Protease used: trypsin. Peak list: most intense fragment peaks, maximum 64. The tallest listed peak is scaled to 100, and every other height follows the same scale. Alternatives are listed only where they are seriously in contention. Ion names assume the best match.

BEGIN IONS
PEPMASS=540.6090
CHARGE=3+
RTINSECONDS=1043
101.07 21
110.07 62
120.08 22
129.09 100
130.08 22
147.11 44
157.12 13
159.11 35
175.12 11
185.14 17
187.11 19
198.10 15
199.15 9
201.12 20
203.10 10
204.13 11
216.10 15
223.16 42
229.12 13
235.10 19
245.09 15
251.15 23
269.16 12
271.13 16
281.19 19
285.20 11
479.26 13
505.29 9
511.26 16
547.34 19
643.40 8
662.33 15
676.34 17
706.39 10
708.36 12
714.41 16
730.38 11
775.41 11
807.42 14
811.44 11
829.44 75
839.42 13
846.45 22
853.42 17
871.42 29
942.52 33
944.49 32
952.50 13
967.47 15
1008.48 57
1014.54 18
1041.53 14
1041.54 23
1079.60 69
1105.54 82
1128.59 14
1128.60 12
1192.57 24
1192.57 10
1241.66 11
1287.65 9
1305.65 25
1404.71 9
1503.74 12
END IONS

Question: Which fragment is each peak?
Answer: 147.11 y1 +K, 708.36 y6, 871.42 y7 +Y, 1008.48 y8 +H, 1105.54 y9 +P, 1192.57 y10 +S, 1305.65 y11 +I, 1404.71 y12 +V, 807.42 y7-64, 853.42 y7-18, 944.49 y8-64, 1041.53 y9-64, 1241.66 y11-64, 1287.65 y11-18, 110.07 imm. H

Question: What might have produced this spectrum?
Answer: AGSVISPHYDSM[+15.9949]LVK (confidence 99%)

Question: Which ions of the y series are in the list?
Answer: y1, y6, y7, y8, y9, y10, y11 and y12.